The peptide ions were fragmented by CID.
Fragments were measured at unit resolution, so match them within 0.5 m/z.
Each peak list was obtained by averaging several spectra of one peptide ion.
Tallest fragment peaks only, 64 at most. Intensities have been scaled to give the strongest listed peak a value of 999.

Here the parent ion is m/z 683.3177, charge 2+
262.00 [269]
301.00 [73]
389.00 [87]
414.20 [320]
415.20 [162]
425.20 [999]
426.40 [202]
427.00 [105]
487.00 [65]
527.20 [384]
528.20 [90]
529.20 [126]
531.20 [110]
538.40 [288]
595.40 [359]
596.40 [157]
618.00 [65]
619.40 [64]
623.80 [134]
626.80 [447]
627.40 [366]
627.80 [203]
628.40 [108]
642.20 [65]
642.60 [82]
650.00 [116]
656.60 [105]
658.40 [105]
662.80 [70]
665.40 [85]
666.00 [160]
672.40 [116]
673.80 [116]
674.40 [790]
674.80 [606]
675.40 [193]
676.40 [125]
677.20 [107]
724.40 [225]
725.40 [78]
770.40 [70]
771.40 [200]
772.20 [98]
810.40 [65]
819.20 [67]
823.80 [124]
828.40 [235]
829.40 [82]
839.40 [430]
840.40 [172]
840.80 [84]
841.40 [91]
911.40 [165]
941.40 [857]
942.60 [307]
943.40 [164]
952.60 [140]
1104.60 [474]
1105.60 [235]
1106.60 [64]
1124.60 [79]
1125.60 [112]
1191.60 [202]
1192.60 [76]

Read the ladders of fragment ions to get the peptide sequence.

Precursor record: m/z 683.3177 | charge 2+ | neutral mass 1364.621 Da.

Series: y; read from: C-terminus; start: water plus a proton (19.018):
y ion 425.20: +406.18 = a gap, not read here
y ion 538.40: +113.20 = L/I
y ion 595.40: +57.00 = G
y ion 724.40: +129.00 = E
y ion 839.40: +115.00 = D
y ion 952.60: +113.20 = L/I
y ion 1124.60: +172.00 = tentatively A + T, or D + G, order unknown
Remainder from the last y ion to MH+: 241.03 = tentatively K/Q + L/I, order unknown

Start at 1.007 (a proton) and follow the b series from the N-terminus:
b ion 414.20: +413.19 = a gap, not read here
b ion 527.20: +113.00 = L/I
b ion 642.20: +115.00 = D
b ion 771.40: +129.20 = E
b ion 828.40: +57.00 = G
b ion 941.40: +113.00 = L/I
b ion 1104.60: +163.20 = Y
b ion 1191.60: +87.00 = S
From the end of the b ladder to the whole peptide (MH+, less water): 156.02 = R

Partial sequence: [241.03][172.00]LDEGLYSR. Leu and Ile weigh the same, so both are written L.

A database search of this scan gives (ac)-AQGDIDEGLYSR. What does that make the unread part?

(ac)-AQ weighs 241.106, for the gap of 241.03.
GD weighs 172.048, for the gap of 172.00.
Total: 1364.621 Da calculated, 1364.621 Da from the precursor.

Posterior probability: 99%
Marked peaks:
b4: 414.20
y3: 425.20
y3 iso1: 426.40
b5: 527.20
b5 iso1: 528.20
y4: 538.40
y5: 595.40
y5 iso1: 596.40
y11-H2O^2+: 618.00
y11^2+: 626.80
b6: 642.20
prec-H2O^2+: 674.40
y6: 724.40
y6 iso1: 725.40
b7: 771.40
b8-H2O: 810.40
b8: 828.40
b8 iso1: 829.40
y7: 839.40
y7 iso1: 840.40
b9: 941.40
b9 iso1: 942.60
y8: 952.60
b10: 1104.60
b10 iso1: 1105.60
y10: 1124.60
b11: 1191.60
b11 iso1: 1192.60